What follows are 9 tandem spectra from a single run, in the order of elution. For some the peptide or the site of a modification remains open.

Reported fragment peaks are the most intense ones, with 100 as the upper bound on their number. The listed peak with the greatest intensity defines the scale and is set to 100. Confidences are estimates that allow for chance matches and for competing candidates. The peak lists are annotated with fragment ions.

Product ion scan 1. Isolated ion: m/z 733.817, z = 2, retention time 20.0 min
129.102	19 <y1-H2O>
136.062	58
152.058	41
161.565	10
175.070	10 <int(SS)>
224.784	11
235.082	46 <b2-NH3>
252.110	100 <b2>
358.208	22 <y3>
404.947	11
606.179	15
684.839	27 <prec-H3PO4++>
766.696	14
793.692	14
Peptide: NHSSGTVSATS[+79.9663]PNK - 20%; alternatively NHS[+79.9663]SGTVSATSPNK - 15%; alternatively NHSS[+79.9663]GTVSATSPNK - 10%; alternatively NHSSGTVS[+79.9663]ATSPNK - 5%
Neutral mass: 1465.619 Da

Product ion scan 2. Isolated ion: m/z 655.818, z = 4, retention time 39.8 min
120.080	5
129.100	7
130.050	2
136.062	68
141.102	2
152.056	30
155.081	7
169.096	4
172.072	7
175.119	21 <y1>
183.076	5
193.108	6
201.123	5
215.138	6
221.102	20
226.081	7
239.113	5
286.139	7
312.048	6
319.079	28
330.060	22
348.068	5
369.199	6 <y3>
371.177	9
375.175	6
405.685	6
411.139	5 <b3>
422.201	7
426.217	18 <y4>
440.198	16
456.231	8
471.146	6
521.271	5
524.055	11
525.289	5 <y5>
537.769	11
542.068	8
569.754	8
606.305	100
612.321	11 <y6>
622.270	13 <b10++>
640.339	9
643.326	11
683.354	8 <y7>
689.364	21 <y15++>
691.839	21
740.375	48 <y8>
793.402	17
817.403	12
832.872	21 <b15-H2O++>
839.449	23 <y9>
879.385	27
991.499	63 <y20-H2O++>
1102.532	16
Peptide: SRS[+79.9663]PLDKDTYPPSASVVGASVGGHR - 45%; alternatively S[+79.9663]RSPLDKDTYPPSASVVGASVGGHR - 30%; alternatively SRSPLDKDTY[+79.9663]PPSASVVGASVGGHR - 10%
From protein: RNA-binding protein 15 (RBM15, Q96T37) | Neutral mass: 2619.243 Da

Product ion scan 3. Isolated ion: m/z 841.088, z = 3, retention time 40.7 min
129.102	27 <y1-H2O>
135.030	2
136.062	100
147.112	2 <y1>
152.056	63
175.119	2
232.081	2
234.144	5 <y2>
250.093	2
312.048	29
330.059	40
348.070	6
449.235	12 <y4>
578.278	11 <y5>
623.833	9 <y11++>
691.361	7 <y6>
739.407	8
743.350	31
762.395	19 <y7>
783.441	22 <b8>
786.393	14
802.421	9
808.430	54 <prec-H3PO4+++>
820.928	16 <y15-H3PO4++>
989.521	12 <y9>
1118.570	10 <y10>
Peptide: KTGPLSAQPS[+79.9663]VEKENLAIESQSK - 90%
From protein: Centromere protein U (CENPU, Q71F23) | Neutral mass: 2520.242 Da

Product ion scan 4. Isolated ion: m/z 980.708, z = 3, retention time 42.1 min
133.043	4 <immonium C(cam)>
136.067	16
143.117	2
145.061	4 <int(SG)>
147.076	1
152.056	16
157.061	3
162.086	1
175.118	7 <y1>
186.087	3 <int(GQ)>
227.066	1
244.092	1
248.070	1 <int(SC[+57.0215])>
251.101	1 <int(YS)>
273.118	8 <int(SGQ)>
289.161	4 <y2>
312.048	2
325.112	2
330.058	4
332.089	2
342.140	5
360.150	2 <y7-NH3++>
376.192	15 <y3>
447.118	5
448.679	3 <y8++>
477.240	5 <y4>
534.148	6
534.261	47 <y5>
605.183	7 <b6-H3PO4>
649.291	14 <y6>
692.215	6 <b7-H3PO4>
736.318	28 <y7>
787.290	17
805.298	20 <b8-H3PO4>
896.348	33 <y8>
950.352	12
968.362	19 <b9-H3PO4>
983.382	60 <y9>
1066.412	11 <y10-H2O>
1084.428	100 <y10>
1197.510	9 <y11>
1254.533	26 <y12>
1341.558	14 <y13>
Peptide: ASDS[+79.9663]M[+15.9949]DSLYSGQSSSSGITSC[+57.0215]SDGTSNR - 45%; alternatively AS[+79.9663]DSM[+15.9949]DSLYSGQSSSSGITSC[+57.0215]SDGTSNR - 40%; alternatively ASDSM[+15.9949]DS[+79.9663]LYSGQSSSSGITSC[+57.0215]SDGTSNR - 10%
From protein: SAM domain-containing protein SAMSN-1 (SAMSN1, Q9NSI8) | Neutral mass: 2939.102 Da

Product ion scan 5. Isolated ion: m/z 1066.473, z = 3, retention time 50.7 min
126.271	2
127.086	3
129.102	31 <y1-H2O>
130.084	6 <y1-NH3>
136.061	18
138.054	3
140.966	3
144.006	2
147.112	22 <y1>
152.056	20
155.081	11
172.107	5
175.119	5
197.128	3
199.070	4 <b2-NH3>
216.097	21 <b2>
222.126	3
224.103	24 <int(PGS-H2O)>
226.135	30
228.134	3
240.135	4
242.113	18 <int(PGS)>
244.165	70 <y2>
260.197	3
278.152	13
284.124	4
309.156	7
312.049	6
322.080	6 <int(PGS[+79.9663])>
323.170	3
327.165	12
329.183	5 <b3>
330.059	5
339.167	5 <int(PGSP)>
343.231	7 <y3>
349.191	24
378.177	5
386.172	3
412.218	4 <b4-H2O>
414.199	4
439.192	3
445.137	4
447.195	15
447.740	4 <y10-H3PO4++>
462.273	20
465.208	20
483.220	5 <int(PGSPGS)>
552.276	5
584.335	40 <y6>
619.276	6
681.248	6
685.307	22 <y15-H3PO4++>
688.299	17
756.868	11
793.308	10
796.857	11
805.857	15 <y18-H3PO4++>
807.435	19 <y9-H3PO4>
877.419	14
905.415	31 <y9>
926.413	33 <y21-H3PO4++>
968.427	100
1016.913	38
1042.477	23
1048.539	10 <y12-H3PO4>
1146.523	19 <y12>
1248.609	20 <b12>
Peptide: TNLTSQSSTTNLPGSPGSPGS[+79.9663]PGSPGS[+79.9663]PGSVPK - 70%; alternatively TNLTSQSSTTNLPGSPGS[+79.9663]PGSPGSPGS[+79.9663]PGSVPK - 15%
From protein: Serine/threonine-protein phosphatase 4 regulatory subunit 3A (PPP4R3A, Q6IN85) | Neutral mass: 3196.397 Da

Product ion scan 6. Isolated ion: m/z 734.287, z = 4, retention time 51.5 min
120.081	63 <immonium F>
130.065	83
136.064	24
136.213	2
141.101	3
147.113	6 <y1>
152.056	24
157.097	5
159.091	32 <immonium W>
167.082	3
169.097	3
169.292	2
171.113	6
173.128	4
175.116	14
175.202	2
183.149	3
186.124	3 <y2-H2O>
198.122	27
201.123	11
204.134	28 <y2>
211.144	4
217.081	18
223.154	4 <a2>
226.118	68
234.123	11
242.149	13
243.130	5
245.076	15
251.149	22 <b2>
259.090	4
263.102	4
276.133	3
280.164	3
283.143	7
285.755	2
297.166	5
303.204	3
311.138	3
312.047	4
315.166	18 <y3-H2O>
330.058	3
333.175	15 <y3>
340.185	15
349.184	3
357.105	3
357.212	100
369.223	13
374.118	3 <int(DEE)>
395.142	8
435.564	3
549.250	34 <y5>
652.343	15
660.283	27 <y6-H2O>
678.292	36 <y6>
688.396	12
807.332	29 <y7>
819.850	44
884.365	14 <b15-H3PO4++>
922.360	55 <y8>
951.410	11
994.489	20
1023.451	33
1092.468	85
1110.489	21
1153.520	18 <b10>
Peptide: LHKTEDGGWEWS[+79.9663]DDEFDEESEEGK - 85%
From protein: Serine/threonine-protein kinase OSR1 (OXSR1, O95747) | Neutral mass: 2933.119 Da

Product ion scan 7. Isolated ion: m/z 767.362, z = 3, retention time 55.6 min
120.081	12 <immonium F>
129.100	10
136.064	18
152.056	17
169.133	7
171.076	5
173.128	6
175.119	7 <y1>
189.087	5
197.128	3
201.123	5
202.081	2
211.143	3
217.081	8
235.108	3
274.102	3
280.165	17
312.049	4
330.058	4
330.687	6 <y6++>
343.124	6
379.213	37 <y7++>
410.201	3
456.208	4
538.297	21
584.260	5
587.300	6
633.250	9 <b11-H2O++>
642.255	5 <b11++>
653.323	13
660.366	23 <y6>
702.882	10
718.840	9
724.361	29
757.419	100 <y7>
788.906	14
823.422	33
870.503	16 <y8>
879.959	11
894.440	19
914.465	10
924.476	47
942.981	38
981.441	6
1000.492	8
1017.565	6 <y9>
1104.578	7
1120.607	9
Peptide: S[+79.9663]QSFSHSIQNSFLPPSSITR - 55%; alternatively SQS[+79.9663]FSHSIQNSFLPPSSITR - 10%; alternatively SQSFSHS[+79.9663]IQNSFLPPSSITR - 10%; alternatively SQSFSHSIQNS[+79.9663]FLPPSSITR - 10%
From protein: Serine-rich coiled-coil domain-containing protein 2 (CCSER2, Q9H7U1) | Neutral mass: 2299.064 Da

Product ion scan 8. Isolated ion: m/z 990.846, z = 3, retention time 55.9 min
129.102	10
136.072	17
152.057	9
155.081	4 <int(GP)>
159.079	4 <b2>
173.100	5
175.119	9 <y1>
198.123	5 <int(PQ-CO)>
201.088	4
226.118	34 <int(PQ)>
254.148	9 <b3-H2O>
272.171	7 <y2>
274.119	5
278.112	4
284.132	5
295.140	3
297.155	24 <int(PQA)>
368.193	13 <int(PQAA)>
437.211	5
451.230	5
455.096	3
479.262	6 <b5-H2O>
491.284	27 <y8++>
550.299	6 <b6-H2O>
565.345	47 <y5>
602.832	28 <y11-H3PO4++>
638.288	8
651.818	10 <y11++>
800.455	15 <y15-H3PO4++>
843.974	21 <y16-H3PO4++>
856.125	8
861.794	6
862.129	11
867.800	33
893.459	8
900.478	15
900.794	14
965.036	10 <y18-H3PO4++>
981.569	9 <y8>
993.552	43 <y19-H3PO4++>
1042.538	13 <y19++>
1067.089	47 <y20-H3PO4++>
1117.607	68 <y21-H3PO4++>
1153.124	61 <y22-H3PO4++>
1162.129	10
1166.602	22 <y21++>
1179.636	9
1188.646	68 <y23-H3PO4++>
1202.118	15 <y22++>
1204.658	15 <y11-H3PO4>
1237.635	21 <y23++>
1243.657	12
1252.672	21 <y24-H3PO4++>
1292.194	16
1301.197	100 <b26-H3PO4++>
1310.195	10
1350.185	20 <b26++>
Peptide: ASLPQAATFGELSGPLKPGS[+79.9663]PYRPPVPR - 99%
From protein: Genetic suppressor element 1 (GSE1, Q14687) | Neutral mass: 2969.516 Da

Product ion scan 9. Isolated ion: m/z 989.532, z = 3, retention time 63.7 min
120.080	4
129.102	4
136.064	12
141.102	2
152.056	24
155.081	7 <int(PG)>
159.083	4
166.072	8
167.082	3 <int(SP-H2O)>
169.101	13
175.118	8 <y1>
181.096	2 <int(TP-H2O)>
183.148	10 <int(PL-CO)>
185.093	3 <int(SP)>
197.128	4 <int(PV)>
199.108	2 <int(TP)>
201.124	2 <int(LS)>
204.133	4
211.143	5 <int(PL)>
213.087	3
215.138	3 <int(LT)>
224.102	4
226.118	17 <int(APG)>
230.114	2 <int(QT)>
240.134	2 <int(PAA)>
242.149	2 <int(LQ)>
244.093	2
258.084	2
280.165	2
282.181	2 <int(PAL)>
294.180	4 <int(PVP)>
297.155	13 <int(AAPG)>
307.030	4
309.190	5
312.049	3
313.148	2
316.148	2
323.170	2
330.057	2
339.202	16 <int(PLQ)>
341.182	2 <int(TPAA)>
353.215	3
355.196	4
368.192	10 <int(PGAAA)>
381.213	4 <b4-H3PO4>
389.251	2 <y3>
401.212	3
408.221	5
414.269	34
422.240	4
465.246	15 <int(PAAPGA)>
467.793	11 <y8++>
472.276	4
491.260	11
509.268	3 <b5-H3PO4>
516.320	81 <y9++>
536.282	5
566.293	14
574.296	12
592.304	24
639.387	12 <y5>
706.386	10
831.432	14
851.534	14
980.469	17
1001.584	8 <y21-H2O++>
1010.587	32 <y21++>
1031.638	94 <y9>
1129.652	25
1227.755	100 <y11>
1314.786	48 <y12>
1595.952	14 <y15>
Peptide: TS[+79.9663]PLQTPAAPGAAAGPALSPVPPVVHLTLR - 45%; alternatively TSPLQT[+79.9663]PAAPGAAAGPALSPVPPVVHLTLR - 35%; alternatively T[+79.9663]SPLQTPAAPGAAAGPALSPVPPVVHLTLR - 5%
From protein: Apoptosis regulator Bcl-2 (BCL2, P10415) | Neutral mass: 2965.574 Da

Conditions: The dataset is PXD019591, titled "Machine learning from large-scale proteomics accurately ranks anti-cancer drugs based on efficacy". The sample material stems from Homo sapiens. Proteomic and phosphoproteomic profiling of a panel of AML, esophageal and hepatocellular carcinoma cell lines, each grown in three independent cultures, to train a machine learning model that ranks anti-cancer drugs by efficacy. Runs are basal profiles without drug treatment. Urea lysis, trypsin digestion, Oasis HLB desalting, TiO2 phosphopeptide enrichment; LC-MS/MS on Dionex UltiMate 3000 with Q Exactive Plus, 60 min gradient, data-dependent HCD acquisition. Sample conditions: material: cancer cell line. For digestion, trypsin was used. Spectrometer: Q Exactive Plus.